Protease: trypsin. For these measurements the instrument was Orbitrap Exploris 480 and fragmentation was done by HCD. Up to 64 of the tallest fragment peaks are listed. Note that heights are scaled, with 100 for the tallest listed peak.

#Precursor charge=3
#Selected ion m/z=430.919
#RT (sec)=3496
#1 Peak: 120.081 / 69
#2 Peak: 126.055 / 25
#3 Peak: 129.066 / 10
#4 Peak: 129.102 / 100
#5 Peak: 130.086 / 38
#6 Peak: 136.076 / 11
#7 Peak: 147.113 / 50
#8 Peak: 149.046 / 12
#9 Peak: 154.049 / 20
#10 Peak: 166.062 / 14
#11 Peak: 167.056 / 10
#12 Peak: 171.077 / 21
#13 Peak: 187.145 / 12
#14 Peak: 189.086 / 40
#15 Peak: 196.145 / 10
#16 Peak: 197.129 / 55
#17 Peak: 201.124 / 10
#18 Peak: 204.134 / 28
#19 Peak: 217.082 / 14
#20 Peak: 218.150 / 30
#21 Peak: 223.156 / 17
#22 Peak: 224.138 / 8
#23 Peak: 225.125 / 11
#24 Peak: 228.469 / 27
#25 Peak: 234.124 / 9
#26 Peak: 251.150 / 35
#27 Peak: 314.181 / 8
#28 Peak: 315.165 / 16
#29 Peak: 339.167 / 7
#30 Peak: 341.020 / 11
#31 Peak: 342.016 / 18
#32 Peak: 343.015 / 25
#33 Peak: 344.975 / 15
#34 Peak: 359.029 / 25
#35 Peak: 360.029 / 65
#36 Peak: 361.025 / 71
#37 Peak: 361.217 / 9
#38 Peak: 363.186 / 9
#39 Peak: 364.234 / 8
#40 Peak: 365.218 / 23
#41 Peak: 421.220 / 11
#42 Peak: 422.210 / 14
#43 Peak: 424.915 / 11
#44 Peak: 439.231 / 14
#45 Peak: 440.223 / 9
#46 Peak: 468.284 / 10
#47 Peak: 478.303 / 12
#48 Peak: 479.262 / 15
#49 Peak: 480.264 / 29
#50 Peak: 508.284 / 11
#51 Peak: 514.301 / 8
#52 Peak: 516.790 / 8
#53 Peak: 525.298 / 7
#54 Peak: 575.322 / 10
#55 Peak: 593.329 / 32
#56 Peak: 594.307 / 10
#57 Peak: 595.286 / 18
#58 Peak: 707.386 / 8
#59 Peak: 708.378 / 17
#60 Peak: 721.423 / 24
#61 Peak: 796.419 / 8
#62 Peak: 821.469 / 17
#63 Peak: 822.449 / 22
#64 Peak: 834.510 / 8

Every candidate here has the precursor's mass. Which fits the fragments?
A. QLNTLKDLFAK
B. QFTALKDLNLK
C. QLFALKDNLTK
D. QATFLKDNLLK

Chosen: A (QLNTLKDLFAK). Matching the b and y ions to the spectrum gives 10 for A, 1 for B, 2 for C and 2 for D.

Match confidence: 0.99
Ion assignments: 120.081: imm. F | 129.102: y1-H2O | 130.086: y1-NH3 | 147.113: y1 | 201.124: y2-NH3 | 218.150: y2 | 224.138: b2-H2O | 225.125: b2-NH3 | 339.167: b3-NH3 | 361.217: y6^2 | 365.218: y3 | 424.915: precursor-H2O^3 | 439.231: b4-H2O | 468.284: y8^2 | 478.303: y4 | 516.790: y9-NH3^2 | 525.298: y9^2 | 575.322: y5-H2O | 593.329: y5 | 721.423: y6 | 796.419: b7-NH3 | 834.510: y7